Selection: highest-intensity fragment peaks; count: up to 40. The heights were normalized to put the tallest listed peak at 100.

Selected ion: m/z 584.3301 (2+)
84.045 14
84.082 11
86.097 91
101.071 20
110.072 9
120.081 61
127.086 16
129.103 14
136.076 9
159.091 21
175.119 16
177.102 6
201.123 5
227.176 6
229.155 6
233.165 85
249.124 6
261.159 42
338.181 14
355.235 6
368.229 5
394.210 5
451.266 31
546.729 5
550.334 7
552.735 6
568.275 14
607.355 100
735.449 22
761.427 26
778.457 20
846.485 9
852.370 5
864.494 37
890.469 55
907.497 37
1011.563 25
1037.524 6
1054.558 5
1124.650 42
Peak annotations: 175.119 -> y1 +R | 338.181 -> y2 +Y | 451.266 -> y3 +I | 550.334 -> y4 +V | 607.355 -> y5 +G | 778.457 -> y6 +K[Carbamyl] | 907.497 -> y7 +E | 1054.558 -> y8 +F | 261.159 -> b2 +LF | 761.427 -> y6-NH3 | 890.469 -> y7-NH3 | 233.165 -> a2 | 84.045 -> immonium E-H2O | 86.097 -> immonium L/I | 120.081 -> immonium F | 136.076 -> immonium Y
Rank 1: LFEK[Carbamyl]GVIYR (85%)
PTMs: carbamylation on K4; Formula: C55H86N14O14; Monoisotopic mass: 1166.6448 Da; Explained intensity: 67%; Bonds covered: 8 of 8; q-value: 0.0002; Protein match: Leucine--tRNA ligase (leuS, Q9HX33); Measured neutral mass: 1166.646 Da; Stretches of unproven order: none

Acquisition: organism=Pseudomonas aeruginosa BWHPSA046. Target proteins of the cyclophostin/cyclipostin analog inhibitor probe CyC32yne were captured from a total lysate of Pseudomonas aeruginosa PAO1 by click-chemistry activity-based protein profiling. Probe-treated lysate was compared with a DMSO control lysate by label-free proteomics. The sample: strain: PAO1; material: total cell lysate; extract: streptavidin enrichment of desthiobiotin-clicked proteins. The protease here was trypsin. Acquisition instrument: Q Exactive Plus. The software merged each recognised isotope cluster into one peak at charge 1.